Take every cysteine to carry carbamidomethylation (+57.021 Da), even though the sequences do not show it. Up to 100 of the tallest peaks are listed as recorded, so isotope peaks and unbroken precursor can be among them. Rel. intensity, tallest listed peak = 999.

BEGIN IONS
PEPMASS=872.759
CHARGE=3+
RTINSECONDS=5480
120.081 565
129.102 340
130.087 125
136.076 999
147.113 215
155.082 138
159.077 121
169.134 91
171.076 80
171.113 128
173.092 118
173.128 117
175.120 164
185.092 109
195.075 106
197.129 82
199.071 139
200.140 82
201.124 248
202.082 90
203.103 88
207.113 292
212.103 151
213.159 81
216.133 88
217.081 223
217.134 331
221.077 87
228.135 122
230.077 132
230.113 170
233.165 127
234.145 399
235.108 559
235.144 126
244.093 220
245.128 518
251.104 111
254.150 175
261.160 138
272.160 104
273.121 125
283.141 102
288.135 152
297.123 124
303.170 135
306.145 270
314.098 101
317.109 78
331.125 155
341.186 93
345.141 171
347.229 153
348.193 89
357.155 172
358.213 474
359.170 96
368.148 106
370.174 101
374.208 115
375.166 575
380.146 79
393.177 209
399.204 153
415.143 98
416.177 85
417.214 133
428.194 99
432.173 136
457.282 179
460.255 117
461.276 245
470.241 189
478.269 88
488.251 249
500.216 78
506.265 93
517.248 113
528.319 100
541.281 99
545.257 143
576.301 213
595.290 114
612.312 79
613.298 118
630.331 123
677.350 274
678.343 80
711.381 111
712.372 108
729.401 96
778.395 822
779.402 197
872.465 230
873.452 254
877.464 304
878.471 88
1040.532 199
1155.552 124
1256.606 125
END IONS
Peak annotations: {"147.113": "y1 +K", "234.145": "y2 +S", "347.229": "y3 +L", "461.276": "y4 +N", "576.301": "y5 +D", "677.350": "y6 +T", "778.395": "y7 +T", "877.464": "y8 +V", "1040.532": "y9 +Y", "1155.552": "y10 +D", "1256.606": "y11 +T", "159.077": "b2 +AS", "273.121": "b3 +N", "370.174": "b4 +P", "517.248": "b5 +F", "630.331": "b6 +L", "729.401": "b7 +V", "129.102": "y1-H2O", "130.087": "y1-NH3", "216.133": "y2-H2O", "500.216": "b5-NH3", "612.312": "b6-H2O", "613.298": "b6-NH3", "711.381": "b7-H2O", "712.372": "b7-NH3", "245.128": "a3", "254.150": "internal VAT-H2O", "272.160": "internal VAT", "331.125": "internal QDS", "345.141": "internal TQD", "358.213": "internal PFL", "359.170": "internal NPF", "380.146": "internal TDY", "416.177": "internal ATQD", "432.173": "internal TQDS", "457.282": "internal PFLV", "528.319": "internal PFLVA", "120.081": "Imm-F", "136.076": "Imm-Y", "779.402": "y7 iso1", "878.471": "y8 iso1"}
Peptide matches: {"ASNPFLVATQDSETDYVTTDNLSK": "confident"}
Modifications: none
Theoretical neutral mass: 2615.2239 Da
Bond coverage: 17 of 23
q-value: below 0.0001
From protein: Reticulon (RTN4, A0ABI7VS56)
Observed mass: 2615.255 Da

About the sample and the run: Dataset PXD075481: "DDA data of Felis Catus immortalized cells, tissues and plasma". Taxonomy: Felis catus. Sample conditions: material: brain tissue; health: healthy. Proteins were cut into peptides with trypsin. Recorded with HCD fragmentation (instrument: Q Exactive HF).